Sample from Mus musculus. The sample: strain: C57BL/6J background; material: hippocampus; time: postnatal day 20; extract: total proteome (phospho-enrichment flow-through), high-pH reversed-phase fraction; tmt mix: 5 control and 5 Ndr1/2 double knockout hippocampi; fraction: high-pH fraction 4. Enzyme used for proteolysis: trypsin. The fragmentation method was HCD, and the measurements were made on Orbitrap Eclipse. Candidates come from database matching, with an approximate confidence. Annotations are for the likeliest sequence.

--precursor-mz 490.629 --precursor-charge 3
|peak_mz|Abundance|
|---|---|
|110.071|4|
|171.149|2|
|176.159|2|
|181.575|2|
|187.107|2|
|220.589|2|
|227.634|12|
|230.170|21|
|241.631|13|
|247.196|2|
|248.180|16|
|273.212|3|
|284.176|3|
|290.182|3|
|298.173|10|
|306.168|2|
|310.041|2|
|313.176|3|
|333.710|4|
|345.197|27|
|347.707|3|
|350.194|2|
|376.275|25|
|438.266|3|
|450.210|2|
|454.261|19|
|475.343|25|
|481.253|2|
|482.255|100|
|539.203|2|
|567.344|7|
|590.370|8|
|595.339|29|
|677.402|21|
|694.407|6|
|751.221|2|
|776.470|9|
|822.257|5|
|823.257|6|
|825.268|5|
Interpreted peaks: y1 376.28; y2 475.34; y3 590.37; y4 677.40; y5 776.47; b1 345.20; b2 482.26; b2²⁺ 241.63; b3 595.34; b3²⁺ 298.17; b4 694.41; b4²⁺ 347.71; a2 454.26; a3 567.34; int(VS) 187.11; imm(H) 110.07; whole tag 230.17
Proposed sequence: [TMT6plex]-DHLVVSDVK[TMT6plex] [0.99]
Mods: a TMT 6/10/11-plex tag on the N-terminus and a TMT 6/10/11-plex tag on K9
Calculated mass: 1468.8655 Da
Intensity explained: 79%
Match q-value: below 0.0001
Source protein: Neuronal cell adhesion molecule (Nrcam, Q810U4)
Location: 593-601
Taxon: Mus musculus
Neutral mass: 1468.865 Da